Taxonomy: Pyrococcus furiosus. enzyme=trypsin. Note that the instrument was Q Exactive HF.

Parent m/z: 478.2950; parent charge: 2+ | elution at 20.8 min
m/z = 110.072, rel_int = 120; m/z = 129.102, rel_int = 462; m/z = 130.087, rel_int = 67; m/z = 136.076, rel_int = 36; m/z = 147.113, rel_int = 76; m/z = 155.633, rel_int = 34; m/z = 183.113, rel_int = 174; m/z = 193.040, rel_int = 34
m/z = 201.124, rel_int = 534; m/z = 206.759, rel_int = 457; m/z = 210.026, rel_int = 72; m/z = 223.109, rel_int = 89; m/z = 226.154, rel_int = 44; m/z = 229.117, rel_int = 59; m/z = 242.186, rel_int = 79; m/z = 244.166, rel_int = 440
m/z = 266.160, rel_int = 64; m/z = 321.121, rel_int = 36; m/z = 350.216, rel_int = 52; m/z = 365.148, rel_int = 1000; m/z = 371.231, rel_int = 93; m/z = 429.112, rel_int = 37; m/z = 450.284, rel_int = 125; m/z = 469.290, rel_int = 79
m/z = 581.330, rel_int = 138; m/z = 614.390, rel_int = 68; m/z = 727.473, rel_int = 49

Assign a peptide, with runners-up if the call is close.
EVLKEIPK
Assignment confidence: very high

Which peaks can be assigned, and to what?
147.113 is y1+; 244.166 is y2+; 614.390 is y5+; 727.473 is y6+; 229.117 is b2+; 129.102 is y1-H2O+; 130.087 is y1-NH3+; 226.154 is y2-H2O+; 581.330 is b5-H2O+; 201.124 is a2+; 469.290 is prec-H2O++; 371.231 is internal-LKE

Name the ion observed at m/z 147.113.
Peak at m/z 147.113, assigned y1+: the last residue (K), charge 1+.